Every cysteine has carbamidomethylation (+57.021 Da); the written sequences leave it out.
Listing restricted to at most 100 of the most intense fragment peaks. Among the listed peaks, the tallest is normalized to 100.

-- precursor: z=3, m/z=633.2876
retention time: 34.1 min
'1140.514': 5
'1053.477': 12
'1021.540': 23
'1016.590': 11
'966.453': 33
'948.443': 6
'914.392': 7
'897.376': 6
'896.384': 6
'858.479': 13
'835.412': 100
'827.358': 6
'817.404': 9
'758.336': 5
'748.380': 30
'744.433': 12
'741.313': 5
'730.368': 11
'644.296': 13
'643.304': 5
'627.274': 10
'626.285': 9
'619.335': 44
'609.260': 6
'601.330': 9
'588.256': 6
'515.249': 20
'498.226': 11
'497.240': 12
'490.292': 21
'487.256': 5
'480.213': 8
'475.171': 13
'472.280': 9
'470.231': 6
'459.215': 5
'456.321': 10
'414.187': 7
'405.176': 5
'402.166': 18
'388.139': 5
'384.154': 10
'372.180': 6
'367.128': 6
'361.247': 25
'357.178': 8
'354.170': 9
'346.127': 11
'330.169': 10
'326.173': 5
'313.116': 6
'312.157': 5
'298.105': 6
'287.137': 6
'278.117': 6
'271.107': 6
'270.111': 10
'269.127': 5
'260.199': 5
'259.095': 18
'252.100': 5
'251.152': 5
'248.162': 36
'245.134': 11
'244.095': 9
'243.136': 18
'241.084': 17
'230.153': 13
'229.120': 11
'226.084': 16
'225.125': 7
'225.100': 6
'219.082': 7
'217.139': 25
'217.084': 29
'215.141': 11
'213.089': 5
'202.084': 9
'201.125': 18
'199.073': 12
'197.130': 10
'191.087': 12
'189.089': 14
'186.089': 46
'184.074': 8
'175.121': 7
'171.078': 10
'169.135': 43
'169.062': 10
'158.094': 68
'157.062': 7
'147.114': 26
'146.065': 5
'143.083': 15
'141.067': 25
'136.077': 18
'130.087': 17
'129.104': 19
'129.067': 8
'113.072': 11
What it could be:
1. NATDLQ(deam)NSSMSEEELTK, probability 65%
2. NATDLQN(deam)SSMSEEELTK, probability 35%
From protein: Peroxisomal biogenesis factor 19 (PEX19, P40855)
Location: 139-155
Taxon: Homo sapiens
Observed mass: 1896.841 Da
Explained peaks (first sequence):
- 129.104: y1-18
- 130.087: y1-17
- 147.114: y1
- 158.094: a2
- 169.062: b2-17
- 184.074: NS-18 internal
- 186.089: b2
- 189.089: TD-28 internal
- 191.087: SM-28 internal
- 197.130: LT-18 internal
- 199.073: TD-18 internal
- 201.125: DL-28 internal
- 202.084: NS internal
- 215.141: LT internal
- 217.084: TD internal
- 219.082: SM internal
- 229.120: DL internal
- 230.153: y2-18
- 241.084: EE-18 internal
- 243.136: LQ(deam) internal
- 244.095: Q(deam)N internal
- 248.162: y2
- 259.095: EE internal
- 269.127: b3-18
- 270.111: b3-17
- 287.137: b3
- 312.157: TDL-18 internal
- 330.169: TDL internal
- 346.127: SEE internal
- 354.170: EEL-18 internal
- 357.178: LQ(deam)N internal
- 361.247: y3
- 372.180: EEL internal
- 384.154: b4-18
- 388.139: EEE internal
- 402.166: b4
- 459.215: TDLQ(deam) internal
- 472.280: y4-18
- 475.171: SEEE internal
- 487.256: a5
- 490.292: y4
- 497.240: b5-18
- 498.226: b5-17
- 515.249: b5
- 601.330: y5-18
- 619.335: y5
- 626.285: b6-18
- 644.296: b6
- 730.368: y6-18
- 741.313: b7-17
- 748.380: y6
- 758.336: b7
- 817.404: y7-18
- 827.358: b8-18
- 835.412: y7
- 914.392: b9-18
- 948.443: y8-18
- 966.453: y8
- 1053.477: y9
- 1140.514: y10

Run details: Organism(s): Homo sapiens. Enzymatic digestion was performed using trypsin. MS2 fragmentation method: HCD.